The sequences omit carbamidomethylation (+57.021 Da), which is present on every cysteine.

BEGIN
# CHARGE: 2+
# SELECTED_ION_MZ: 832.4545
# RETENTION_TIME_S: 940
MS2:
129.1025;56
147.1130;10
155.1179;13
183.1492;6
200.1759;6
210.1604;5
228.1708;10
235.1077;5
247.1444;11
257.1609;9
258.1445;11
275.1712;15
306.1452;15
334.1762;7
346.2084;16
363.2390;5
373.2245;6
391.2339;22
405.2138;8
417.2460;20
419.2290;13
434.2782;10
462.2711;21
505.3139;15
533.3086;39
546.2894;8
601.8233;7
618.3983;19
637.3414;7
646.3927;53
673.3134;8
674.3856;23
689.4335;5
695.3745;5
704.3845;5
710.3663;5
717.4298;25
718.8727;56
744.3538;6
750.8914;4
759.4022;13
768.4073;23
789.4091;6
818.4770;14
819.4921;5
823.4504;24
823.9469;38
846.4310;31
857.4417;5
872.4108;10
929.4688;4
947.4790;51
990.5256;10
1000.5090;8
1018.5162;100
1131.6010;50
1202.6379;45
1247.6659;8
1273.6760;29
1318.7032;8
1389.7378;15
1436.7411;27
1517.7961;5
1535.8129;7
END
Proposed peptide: KVYAAIATGDKEAAQK 99%
Modified residues: none
Chemical formula: C73H122N20O24
Theoretical neutral mass: 1662.8941 Da
Precursor mass error: +0.2 ppm
Share of listed intensity explained: 94%
Protein: Small ribosomal subunit protein bS20 (rpsT, Q7N8X4)
Residues: 34-49
Protein's organism: Photorhabdus laumondii
Order not fixed by the main ion series: none
Fragment ions: 129.1025 -> y1-H2O, 147.1130 -> y1, 200.1759 -> a2, 210.1604 -> b2-H2O, 228.1708 -> b2, 235.1077 -> internal-YA, 257.1609 -> y2-H2O, 258.1445 -> y2-NH3, 275.1712 -> y2, 306.1452 -> internal-YAA, 334.1762 -> internal-VYA, 346.2084 -> y3, 363.2390 -> a3, 373.2245 -> b3-H2O, 391.2339 -> b3, 405.2138 -> internal-VYAA, 417.2460 -> y4, 419.2290 -> internal-YAAI, 434.2782 -> a4, 462.2711 -> b4, 505.3139 -> a5, 533.3086 -> b5, 546.2894 -> y5, 601.8233 -> y12++, 618.3983 -> a6, 637.3414 -> y13++, 646.3927 -> b6, 674.3856 -> y6, 689.4335 -> a7, 695.3745 -> b14++, 710.3663 -> y14-NH3++, 717.4298 -> b7, 718.8727 -> y14++, 750.8914 -> b15-NH3++, 759.4022 -> b15++, 768.4073 -> y15++, 789.4091 -> y7, 818.4770 -> b8, 819.4921 -> b8 M+1, 823.4504 -> p-H2O++, 823.9469 -> p-NH3++, 846.4310 -> y8, 929.4688 -> y9-H2O, 947.4790 -> y9, 990.5256 -> b10, 1000.5090 -> y10-H2O, 1018.5162 -> y10, 1131.6010 -> y11, 1202.6379 -> y12, 1247.6659 -> b12, 1273.6760 -> y13, 1318.7032 -> b13, 1389.7378 -> b14, 1436.7411 -> y14, 1517.7961 -> b15, 1535.8129 -> y15

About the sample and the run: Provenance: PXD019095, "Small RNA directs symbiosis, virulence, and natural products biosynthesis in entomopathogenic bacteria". Sample: Photorhabdus laumondii. Protein cleavage by trypsin. The measurements were made on Q Exactive.